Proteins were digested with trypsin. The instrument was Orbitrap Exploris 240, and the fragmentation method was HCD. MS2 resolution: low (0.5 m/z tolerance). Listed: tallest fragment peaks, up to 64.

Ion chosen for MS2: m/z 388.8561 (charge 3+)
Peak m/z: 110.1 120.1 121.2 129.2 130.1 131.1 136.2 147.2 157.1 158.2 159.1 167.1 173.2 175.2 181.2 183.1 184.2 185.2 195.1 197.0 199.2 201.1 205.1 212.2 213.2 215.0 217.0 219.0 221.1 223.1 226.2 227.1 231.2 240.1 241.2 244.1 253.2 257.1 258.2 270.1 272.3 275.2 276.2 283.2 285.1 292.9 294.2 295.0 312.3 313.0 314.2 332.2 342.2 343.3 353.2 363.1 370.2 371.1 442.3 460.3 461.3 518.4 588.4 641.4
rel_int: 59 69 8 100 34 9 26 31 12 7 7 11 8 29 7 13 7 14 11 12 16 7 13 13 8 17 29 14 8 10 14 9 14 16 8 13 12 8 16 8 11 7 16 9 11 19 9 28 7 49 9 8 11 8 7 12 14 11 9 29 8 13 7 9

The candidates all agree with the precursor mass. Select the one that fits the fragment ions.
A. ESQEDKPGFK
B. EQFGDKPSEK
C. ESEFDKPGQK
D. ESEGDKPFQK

Best fit: B
Matched ions (b and y): 4 for A, 9 for B, 6 for C and 4 for D.

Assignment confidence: 99%
Peak assignments:
- 129.2: y1-H2O
- 120.1: Imm-F
- 147.2: y1
- 460.3: y4
- 295.0: y5++
- 240.1: b2-H2O
- 258.2: b2
- 276.2: y2
- 518.4: y9++
- 363.1: y3
- 442.3: y4-H2O
- 461.3: y4 iso1
- 353.2: b6++
- 588.4: y5